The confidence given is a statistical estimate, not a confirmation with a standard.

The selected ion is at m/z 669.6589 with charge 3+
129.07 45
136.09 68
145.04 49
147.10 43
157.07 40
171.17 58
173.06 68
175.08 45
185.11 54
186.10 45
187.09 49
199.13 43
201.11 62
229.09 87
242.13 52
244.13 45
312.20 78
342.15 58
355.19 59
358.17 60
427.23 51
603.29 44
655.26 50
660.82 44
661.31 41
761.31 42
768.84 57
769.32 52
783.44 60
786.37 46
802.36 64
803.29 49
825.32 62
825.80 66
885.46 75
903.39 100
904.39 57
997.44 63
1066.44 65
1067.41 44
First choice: ATNALDLNQYTFEVDHR
Confidence: 99%
PTMs: none | Formula: C87H131N25O30 | Calculated mass: 2005.9494 Da | Precursor mass error: +2.7 ppm | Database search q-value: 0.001 | Observed mass: 2005.955 Da
Fragment annotation: 136.09 = immonium Y; 145.04 = a2; 173.06 = b2; 175.08 = y1; 312.20 = y2; 358.17 = b4; 427.23 = y3; 603.29 = b11++; 655.26 = y5; 768.84 = y12++; 802.36 = y6; 825.80 = y13++; 903.39 = y7; 904.39 = y7 M+1; 1066.44 = y8; 1067.41 = y8 M+1

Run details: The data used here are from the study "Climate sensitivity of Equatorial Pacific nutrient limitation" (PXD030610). Recorded for this sample: organism: marine plankton community; material: filtered near-surface seawater particles. Digested with trypsin. Tandem mass spectra were obtained on Orbitrap Fusion. The fragment scans are low resolution (about ±0.5 m/z).